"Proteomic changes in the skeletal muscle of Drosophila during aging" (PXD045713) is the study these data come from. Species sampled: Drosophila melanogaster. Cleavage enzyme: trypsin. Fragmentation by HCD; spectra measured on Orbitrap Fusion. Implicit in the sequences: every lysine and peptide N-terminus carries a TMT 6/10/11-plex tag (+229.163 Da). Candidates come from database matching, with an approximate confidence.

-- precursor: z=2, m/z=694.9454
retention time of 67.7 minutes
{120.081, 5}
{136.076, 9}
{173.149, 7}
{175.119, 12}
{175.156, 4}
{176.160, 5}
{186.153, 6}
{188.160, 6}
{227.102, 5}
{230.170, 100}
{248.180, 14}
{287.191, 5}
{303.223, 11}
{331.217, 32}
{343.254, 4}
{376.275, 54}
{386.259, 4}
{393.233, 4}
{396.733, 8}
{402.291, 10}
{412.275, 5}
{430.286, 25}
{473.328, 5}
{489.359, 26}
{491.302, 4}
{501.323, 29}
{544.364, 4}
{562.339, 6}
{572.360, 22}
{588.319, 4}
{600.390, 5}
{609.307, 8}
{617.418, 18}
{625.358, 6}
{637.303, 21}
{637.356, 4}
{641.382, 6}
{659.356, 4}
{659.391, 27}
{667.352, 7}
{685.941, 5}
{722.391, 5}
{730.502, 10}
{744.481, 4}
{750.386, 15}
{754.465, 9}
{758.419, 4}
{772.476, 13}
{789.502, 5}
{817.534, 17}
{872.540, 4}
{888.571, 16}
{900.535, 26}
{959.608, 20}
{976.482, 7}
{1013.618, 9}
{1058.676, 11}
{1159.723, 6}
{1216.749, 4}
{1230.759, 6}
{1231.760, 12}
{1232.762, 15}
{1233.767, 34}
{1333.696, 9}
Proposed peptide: TVAASLQLK - 99%
Chemical formula: C57[13C]8H115N13[15N]2O17
Monoisotopic mass: 1387.8804 Da
Intensity explained: 65%
Backbone bonds with an ion: 8 of 8
Protein: Large ribosomal subunit protein mL50 (mRpL50, Q9V3E3)
Location: 67-75
Protein's organism: Drosophila melanogaster
Neutral mass: 1387.876 Da
Peak identities: 230.170 tag ion | 303.223 a1 | 331.217 b1 | 376.275 y1 | 402.291 a2 | 412.275 b2-H2O | 430.286 b2 | 473.328 a3 | 489.359 y2 | 501.323 b3 | 544.364 a4 | 572.360 b4 | 600.390 y3-NH3 | 617.418 y3 | 641.382 b5-H2O | 659.391 b5 | 685.941 prec-H2O++ | 730.502 y4 | 744.481 a6 | 754.465 b6-H2O | 772.476 b6 | 817.534 y5 | 872.540 a7 | 888.571 y6 | 900.535 b7 | 959.608 y7 | 1013.618 b8 | 1058.676 y8